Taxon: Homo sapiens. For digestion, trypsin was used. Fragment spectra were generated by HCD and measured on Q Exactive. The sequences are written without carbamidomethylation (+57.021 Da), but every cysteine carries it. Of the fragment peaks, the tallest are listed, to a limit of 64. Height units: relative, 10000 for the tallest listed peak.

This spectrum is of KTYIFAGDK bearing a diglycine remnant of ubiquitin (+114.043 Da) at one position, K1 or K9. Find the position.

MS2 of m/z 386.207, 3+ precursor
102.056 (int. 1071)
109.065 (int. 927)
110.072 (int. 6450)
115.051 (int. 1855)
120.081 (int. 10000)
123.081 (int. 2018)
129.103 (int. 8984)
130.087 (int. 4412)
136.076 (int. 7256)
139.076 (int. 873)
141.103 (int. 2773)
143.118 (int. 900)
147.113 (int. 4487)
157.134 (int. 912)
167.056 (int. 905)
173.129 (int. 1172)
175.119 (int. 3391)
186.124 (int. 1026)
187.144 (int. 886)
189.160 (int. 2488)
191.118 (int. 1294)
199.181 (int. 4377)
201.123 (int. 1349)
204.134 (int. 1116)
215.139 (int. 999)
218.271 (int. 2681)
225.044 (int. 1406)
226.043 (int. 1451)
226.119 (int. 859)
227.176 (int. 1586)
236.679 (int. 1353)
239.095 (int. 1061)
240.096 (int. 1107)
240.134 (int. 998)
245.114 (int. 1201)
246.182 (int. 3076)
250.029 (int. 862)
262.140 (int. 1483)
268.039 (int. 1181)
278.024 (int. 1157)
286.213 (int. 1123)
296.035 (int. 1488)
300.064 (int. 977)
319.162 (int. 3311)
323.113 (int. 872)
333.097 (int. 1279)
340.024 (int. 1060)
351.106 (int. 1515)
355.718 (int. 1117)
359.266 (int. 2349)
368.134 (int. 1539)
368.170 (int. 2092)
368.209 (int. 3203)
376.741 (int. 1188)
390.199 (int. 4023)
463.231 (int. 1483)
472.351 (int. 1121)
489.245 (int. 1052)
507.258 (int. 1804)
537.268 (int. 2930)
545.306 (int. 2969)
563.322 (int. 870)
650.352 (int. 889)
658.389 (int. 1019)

Modified at K1: K[GG]TYIFAGDK. K1, not K9, is consistent with y1 at 147.113, y3 at 319.162 and y4 at 390.199.

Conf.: confident, 99%
Fragment assignments: Imm-F at 120.081 | y1-H2O at 129.103 | y1-NH3 at 130.087 | Imm-Y at 136.076 | y1 at 147.113 | y2-NH3 at 245.114 | y2 at 262.140 | y3 at 319.162 | y4 at 390.199 | b3-H2O at 489.245 | b3 at 507.258 | y5 at 537.268 | y6 at 650.352